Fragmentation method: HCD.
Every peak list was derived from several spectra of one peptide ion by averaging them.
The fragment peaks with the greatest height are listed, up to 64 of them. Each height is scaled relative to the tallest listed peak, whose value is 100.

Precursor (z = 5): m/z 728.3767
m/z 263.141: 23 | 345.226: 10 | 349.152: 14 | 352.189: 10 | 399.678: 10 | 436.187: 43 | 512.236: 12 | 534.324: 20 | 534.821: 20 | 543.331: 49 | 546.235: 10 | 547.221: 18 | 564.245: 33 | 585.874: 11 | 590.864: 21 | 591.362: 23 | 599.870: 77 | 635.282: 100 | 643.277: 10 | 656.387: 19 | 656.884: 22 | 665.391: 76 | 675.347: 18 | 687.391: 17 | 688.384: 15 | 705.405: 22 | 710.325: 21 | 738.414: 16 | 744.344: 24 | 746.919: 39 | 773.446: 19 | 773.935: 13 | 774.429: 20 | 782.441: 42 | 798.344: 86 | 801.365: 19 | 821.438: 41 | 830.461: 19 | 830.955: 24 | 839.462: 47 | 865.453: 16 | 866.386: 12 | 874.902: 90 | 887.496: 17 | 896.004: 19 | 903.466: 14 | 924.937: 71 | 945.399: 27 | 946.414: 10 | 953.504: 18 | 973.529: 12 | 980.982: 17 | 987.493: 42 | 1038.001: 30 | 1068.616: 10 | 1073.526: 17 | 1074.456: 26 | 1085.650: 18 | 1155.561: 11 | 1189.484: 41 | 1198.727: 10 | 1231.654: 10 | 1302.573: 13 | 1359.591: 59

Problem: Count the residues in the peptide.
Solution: Peptide length = 31 residues.

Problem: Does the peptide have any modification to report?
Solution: The answer is yes: carbamidomethylation on C29.

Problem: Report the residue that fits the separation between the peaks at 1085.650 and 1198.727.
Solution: The gap equals 113.077 and corresponds to leucine or isoleucine (L/I), which has a residue mass of 113.084.

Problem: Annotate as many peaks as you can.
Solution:
436.187 y(3) +C(+57.02)EK
564.245 y(4) +Q
635.282 y(5) +A
798.344 y(6) +Y
399.678 y(6)^2
1074.456 y(8) +EF
1189.484 y(9) +D
1302.573 y(10) +I
1359.591 y(11) +G
744.344 y(12)^2 +K
801.365 y(13)^2 +N
874.902 y(14)^2 +F
980.982 y(16)^2 +LV
1038.001 y(17)^2 +N
1073.526 y(18)^2 +A
705.405 b(6)
1085.650 b(10)
543.331 b(10)^2
1198.727 b(11) +L
599.870 b(11)^2
665.391 b(12)^2 +M
746.919 b(13)^2 +Y
782.441 b(14)^2 +A
839.462 b(15)^2 +N
896.004 b(16)^2 +L
546.235 y(4)-H2O
547.221 y(4)-NH3
643.277 y(10)-NH3^2
866.386 y(14)-NH3^2
687.391 b(6)-H2O
688.384 b(6)-NH3
1068.616 b(10)-NH3
534.324 b(10)-H2O^2
590.864 b(11)-H2O^2
591.362 b(11)-NH3^2
656.387 b(12)-H2O^2
656.884 b(12)-NH3^2
738.414 b(13)-NH3^2
773.935 b(14)-NH3^2
830.461 b(15)-H2O^2
830.955 b(15)-NH3^2
887.496 b(16)-NH3^2
349.152 int. YAN
534.821 b(10)-H2O^2+i
774.429 b(14)-NH3^2+i

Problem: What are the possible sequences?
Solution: QKHPTIPIGLLMYANLVFNKGIDEFYAQC(+57.02)EK, probability 99%

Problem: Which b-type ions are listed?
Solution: b6, b10, b11, b12, b13, b14, b15 and b16.

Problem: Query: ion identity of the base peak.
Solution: The signal at m/z 635.282 is annotated y(5): the last 5 residues (AQCEK), charge 1+.

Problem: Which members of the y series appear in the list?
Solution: y3, y4, y5, y6, y8, y9, y10, y11, y12, y13, y14, y16, y17 and y18.